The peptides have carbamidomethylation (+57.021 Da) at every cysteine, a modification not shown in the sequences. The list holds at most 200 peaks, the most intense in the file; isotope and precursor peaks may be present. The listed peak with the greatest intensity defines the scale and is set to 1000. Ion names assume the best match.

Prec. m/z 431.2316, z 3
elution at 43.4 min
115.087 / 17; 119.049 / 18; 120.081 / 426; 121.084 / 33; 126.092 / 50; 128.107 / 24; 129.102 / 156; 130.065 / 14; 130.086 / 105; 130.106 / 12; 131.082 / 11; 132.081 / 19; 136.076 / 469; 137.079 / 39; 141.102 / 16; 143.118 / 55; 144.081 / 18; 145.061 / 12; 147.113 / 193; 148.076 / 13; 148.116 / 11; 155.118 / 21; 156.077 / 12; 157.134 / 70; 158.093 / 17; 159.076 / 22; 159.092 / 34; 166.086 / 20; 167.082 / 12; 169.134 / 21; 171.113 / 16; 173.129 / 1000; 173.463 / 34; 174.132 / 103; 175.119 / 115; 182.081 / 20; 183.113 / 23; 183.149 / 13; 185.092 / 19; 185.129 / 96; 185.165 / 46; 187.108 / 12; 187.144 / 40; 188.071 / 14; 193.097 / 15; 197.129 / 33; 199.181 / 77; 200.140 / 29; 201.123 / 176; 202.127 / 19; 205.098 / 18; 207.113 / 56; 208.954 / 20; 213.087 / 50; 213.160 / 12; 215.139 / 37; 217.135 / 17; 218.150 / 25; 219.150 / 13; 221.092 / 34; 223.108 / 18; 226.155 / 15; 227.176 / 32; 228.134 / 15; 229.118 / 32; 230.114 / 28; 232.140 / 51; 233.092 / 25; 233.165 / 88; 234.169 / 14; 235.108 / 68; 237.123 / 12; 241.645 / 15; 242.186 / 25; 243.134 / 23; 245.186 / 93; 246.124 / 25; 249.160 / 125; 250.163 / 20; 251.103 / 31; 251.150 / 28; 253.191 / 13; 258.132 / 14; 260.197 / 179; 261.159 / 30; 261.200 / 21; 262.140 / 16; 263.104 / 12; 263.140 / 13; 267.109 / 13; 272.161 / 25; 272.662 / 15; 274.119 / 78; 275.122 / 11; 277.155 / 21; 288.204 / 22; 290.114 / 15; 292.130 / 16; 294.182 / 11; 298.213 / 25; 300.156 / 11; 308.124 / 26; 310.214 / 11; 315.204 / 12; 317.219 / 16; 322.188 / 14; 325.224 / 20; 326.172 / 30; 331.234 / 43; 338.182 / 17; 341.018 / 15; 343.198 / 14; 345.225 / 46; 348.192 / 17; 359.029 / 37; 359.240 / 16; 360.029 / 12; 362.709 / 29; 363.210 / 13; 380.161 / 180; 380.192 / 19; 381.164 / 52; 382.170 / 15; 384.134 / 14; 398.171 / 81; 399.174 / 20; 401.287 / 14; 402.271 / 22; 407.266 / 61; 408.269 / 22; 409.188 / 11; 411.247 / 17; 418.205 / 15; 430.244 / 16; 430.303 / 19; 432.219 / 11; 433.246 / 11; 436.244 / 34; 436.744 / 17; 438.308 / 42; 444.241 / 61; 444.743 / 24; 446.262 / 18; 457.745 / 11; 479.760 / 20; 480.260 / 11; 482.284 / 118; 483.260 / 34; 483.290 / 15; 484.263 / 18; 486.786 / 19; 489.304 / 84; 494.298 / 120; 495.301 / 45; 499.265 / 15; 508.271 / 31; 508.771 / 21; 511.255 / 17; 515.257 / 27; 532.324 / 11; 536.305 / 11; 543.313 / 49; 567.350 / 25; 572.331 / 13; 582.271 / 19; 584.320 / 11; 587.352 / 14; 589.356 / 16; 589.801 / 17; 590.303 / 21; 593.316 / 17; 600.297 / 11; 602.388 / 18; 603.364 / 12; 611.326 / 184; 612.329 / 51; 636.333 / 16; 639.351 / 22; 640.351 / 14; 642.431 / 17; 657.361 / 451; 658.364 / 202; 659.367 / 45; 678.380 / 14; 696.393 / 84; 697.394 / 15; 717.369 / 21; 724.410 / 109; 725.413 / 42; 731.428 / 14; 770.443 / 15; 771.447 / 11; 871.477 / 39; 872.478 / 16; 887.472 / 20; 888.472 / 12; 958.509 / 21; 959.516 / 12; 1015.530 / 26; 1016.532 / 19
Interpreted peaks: 175.119 = y1 | 232.140 = y2 | 345.225 = y3 | 482.284 = y4 | 241.645 = y4++ | 611.326 = y5 | 724.410 = y6 | 362.709 = y6++ | 871.477 = y7 | 436.244 = y7++ | 958.509 = y8 | 479.760 = y8++ | 1015.530 = y9 | 508.271 = y9++ | 589.801 = y10++ | 277.155 = b2 | 158.093 = y1-NH3 | 593.316 = y5-H2O | 499.265 = y9-H2O++ | 249.160 = a2 | 274.119 = GSF-H2O internal | 290.114 = YGS-H2O internal | 292.130 = GSF internal | 308.124 = YGS internal | 348.192 = SFI internal | 380.192 = IEH internal | 120.081 = imm. F | 136.076 = imm. Y | 121.084 = imm. F iso1 | 137.079 = imm. Y iso1 | 250.163 = a2 iso1 | 275.122 = GSF-H2O internal iso1 | 363.210 = y6++ iso1 | 436.744 = y7++ iso1 | 480.260 = y8++ iso1 | 483.290 = y4 iso1 | 508.771 = y9++ iso1 | 590.303 = y10++ iso1 | 612.329 = y5 iso1 | 725.413 = y6 iso1 | 872.478 = y7 iso1 | 959.516 = y8 iso1 | 1016.532 = y9 iso1
Sequences that fit:
1. IYGSFIEHLGR - firm
Modifications: none
Monoisotopic mass: 1290.6721 Da
Precursor mass error: +0.7 ppm
Matched intensity: 27%
Cleavages seen: 10 of 10
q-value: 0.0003
Stretches of unproven order: none

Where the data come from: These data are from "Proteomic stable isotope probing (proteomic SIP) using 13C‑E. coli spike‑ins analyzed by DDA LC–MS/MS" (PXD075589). Digestion enzyme: trypsin. The instrument in this experiment was Orbitrap Fusion; ions were fragmented by HCD.